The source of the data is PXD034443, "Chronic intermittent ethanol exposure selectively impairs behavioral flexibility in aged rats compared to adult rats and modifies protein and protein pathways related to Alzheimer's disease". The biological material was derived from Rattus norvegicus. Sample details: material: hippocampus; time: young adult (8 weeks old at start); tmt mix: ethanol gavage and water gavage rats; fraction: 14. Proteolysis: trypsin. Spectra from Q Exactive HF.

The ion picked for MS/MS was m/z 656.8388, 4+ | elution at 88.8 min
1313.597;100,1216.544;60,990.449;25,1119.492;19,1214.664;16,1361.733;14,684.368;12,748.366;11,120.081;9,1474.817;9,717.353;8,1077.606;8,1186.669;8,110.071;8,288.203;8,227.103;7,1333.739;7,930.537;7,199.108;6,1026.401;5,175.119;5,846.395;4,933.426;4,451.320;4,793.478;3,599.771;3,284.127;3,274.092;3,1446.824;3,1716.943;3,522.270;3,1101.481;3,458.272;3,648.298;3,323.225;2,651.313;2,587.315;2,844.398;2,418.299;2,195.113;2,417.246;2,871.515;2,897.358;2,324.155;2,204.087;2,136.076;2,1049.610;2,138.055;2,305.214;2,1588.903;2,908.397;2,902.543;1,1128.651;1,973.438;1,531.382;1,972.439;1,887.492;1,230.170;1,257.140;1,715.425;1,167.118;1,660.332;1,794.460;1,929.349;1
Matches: {"(+304.21)-IIFDHFHFLLEC(+57.02)PELM(+15.99)SR": "confident, 99%"}
Modified residues: a TMTpro tag on the N-terminus, carbamidomethylation on C12 and oxidation on M16; Molecular formula: C115[13C]7H183N27[15N]2O31S2; Bonds covered: 14 of 17; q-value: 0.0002
Peak assignments: imm(H) (110.07), imm(F) (120.08), y1 (175.12), whole tag (305.21), b1 (418.30), y4-CH4SO (458.27), y4 (522.27), b2 (531.38), y5-CH4SO (587.32), y5 (651.31), y6-CH4SO (684.37), y6 (748.37), b4 (793.48), b10++ (794.46), y7-CH4SO (844.40), a5 (902.54), y7 (908.40), b5 (930.54), y8-CH4SO (973.44), a6 (1049.61), b6 (1077.61), a7 (1186.67), b7 (1214.66), a8 (1333.74), b8 (1361.73), a9 (1446.82), b9 (1474.82), b11 (1716.94)